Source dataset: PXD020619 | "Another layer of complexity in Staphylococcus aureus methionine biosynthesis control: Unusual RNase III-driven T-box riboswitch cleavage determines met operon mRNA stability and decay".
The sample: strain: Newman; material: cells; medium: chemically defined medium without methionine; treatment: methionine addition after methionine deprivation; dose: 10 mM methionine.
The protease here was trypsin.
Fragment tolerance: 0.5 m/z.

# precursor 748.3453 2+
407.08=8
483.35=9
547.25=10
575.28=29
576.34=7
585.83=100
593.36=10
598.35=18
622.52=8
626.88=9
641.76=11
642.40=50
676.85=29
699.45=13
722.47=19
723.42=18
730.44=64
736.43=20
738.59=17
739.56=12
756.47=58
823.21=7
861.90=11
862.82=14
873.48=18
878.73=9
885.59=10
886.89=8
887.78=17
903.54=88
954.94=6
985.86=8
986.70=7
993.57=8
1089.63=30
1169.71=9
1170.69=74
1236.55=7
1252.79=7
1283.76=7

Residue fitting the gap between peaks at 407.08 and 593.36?
The distance between the peaks is 186.28, which fits the residue mass of tryptophan (W), 186.08.

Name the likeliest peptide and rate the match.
{"ENYWFGTDQLGR[Label:13C(6)15N(4)]": "near certain, 99%"}

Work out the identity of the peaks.
b(3): 407.08
y(4): 483.35
b(4)-18: 575.28
b(4): 593.36
y(5): 598.35
y(10)(2+): 626.88
y(6): 699.45
b(5)-18: 722.47
y(7): 756.47
y(8)-18: 885.59
y(8): 903.54
y(9): 1089.63
b(10)-18: 1236.55
y(10): 1252.79
a(11): 1283.76

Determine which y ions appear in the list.
y4, y5, y6, y7, y8, y9 and y10.

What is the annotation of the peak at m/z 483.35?
m/z 483.35 is y(4): the last 4 residues (QLGR), charge 1+.